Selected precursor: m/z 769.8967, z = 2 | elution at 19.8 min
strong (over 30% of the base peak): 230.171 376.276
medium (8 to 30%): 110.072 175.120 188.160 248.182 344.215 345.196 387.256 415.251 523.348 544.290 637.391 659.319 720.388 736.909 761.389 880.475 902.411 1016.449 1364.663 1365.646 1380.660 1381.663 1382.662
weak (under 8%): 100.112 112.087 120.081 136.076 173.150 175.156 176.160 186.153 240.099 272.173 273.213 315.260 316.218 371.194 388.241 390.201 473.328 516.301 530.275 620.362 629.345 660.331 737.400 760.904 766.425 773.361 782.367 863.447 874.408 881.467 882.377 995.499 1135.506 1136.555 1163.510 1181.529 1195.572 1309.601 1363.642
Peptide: (+229.16)-NAEDNENFK(+229.16) 99%
Formula: C60[13C]8H105N15[15N]2O23 | Precursor error: +0.7 ppm | Intensity explained: 54% | Bond coverage: 8 of 8 | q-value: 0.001 | Protein match: CXXC motif containing zinc binding protein (CZIB, Q9NWV4) | Location: 87-95 | Organism: Homo sapiens | Observed mass: 1537.779 Da | Residues the ladder does not order: none
Matched peaks:
tag ion: 230.171
y1: 376.276
b4: 659.319
b1: 344.215
y5: 880.475
p-NH3^2: 761.389
b3: 544.290
y3: 637.391
b2: 415.251
b7: 1016.449
y2: 523.348
b6: 902.411
a2: 387.256
b5: 773.361
a1: 316.218
a6: 874.408
y6: 995.499
b8: 1163.510
y4: 766.425
y8: 1195.572
a3: 516.301
imm. F: 120.081
y3-NH3: 620.362
y5-NH3: 863.447
p-H2O^2: 760.904

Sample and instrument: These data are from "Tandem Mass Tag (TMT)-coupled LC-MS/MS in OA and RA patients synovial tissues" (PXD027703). This one is from Homo sapiens. Conditions of this sample: run type: fraction series; material: synovial tissue; mixed groups: rheumatoid arthritis pools and osteoarthritis pools; extract: high pH reversed-phase peptide fraction. Digestion protease: trypsin. MS instrument: Q Exactive | fragmentation: HCD.